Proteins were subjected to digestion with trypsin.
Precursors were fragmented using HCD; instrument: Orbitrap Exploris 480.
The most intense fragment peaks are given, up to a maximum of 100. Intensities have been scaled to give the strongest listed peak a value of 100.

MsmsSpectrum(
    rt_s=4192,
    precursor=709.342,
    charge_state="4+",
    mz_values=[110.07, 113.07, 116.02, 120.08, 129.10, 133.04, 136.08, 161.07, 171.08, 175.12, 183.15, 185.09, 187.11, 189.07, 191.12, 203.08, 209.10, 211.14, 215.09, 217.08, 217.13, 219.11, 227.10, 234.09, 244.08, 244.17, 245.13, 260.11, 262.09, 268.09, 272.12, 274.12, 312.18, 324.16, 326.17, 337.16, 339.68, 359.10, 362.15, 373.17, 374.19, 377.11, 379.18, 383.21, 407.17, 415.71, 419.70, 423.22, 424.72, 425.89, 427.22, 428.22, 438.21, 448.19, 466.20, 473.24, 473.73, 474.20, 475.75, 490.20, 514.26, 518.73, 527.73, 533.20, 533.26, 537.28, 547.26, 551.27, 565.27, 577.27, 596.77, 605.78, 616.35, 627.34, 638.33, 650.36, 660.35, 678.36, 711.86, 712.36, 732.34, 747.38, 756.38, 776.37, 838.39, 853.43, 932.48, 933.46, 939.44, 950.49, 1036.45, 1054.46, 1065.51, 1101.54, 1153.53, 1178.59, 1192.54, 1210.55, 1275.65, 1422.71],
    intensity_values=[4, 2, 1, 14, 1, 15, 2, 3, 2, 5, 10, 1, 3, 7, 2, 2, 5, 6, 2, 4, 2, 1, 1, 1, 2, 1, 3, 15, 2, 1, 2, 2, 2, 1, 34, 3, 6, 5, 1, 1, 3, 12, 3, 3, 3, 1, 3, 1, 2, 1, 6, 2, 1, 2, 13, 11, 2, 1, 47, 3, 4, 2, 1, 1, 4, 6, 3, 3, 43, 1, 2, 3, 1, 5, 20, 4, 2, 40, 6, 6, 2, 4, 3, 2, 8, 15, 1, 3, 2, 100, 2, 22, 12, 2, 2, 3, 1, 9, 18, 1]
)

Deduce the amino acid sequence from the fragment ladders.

The precursor's neutral mass is 2833.339 Da, given m/z 709.342 and charge 4+.

y-ion series, C-terminus onward, starting at 19.018 (water plus a proton):
y1 175.12: +156.10 = R
y2 312.18: +137.06 = H
y3 383.21: +71.03 = A
y4 514.26: +131.05 = M
y5 627.34: +113.08 = L/I
y6 756.38: +129.04 = E
y7 853.43: +97.05 = P
y8 950.49: +97.06 = P
y9 1065.51: +115.02 = D
y10 1178.59: +113.08 = L/I
y11 1275.65: +97.06 = P
y12 1422.71: +147.06 = F
The last y ion falls 1411.64 short of MH+, which corresponds to a gap (residues unknown)

The b ions, taken from the N-terminus, build up from a proton (1.007):
b2 209.10: +208.09 = a gap consistent with A + H
b(n) 337.16: +128.06 = a gap consistent with Q, or A + G
b(n) 466.20: +129.04 = E
b(n) 565.27: +99.07 = V
b(n) 678.36: +113.09 = L/I
b(n) 838.39: +160.03 = C(+57.02)
b(n) 939.44: +101.05 = T
b(n) 1054.46: +115.02 = D
b(n) 1153.53: +99.07 = V
b(n) 1210.55: +57.02 = G

b 1210.55 plus y 1422.71 differs from the neutral mass plus two protons by 202.09 = a gap consistent with A + M, or T + T

Putting the steps together: [208.09][128.06]EVLC[+57.0215]TDVG[202.09]FPLDPPELMAHR. This is not a full sequence. L stands for leucine or isoleucine, which have the same mass.

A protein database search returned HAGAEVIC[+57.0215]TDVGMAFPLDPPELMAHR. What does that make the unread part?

HA accounts for the 208.09 gap (calc. 208.096).
GA accounts for the 128.06 gap (calc. 128.059).
MA accounts for the 202.09 gap (calc. 202.078).
Calculated mass 2833.335 Da; observed 2833.339 Da.

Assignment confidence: confident, 99%
Identified fragments: imm(H) 110.07, imm(F) 120.08, imm(C(cam)) 133.04, GM-CO internal 161.07, y1+ 175.12, PL-CO internal 183.15, GM internal 189.07, AF-CO internal 191.12, MA internal 203.08, b2+ 209.10, PL internal 211.14, TD internal 217.08, FP-CO internal 217.13, AF internal 219.11, PE internal 227.10, C[+57.0215]T-CO internal 234.09, C[+57.0215]T-H2O internal 244.08, FP internal 245.13, GMA internal 260.11, C[+57.0215]T internal 262.09, DVG internal 272.12, IC[+57.0215] internal 274.12, y2+ 312.18, PPE internal 324.16, PLD internal 326.17, b4+ 337.16, b7++ 339.68, C[+57.0215]TD-H2O internal 359.10, TDVG internal 373.17, C[+57.0215]TD internal 377.11, y3+ 383.21, GMAF internal 407.17, b8++ 419.70, PLDP internal 423.22, y11+++ 425.89, y7++ 427.22, a5+ 438.21, b5-H2O+ 448.19, b5+ 466.20, FPLD internal 473.24, y8++ 475.75, IC[+57.0215]TD internal 490.20, y4+ 514.26, b10-H2O++ 518.73, b10++ 527.73, y9++ 533.26, a6+ 537.28, b6-H2O+ 547.26, b6+ 565.27, b11++ 577.27, b12-H2O++ 596.77, b12++ 605.78, y5+ 627.34, y11++ 638.33, a7+ 650.36, b7-H2O+ 660.35, b7+ 678.36, y12++ 711.86, y12++ iso1 712.36, y13++ 747.38, y6+ 756.38, b8+ 838.39, y7+ 853.43, y8-H2O+ 932.48, y8-NH3+ 933.46, b9+ 939.44, y8+ 950.49, b10-H2O+ 1036.45, b10+ 1054.46, y9+ 1065.51, b11+ 1153.53, y10+ 1178.59, b12-H2O+ 1192.54, b12+ 1210.55, y11+ 1275.65, y12+ 1422.71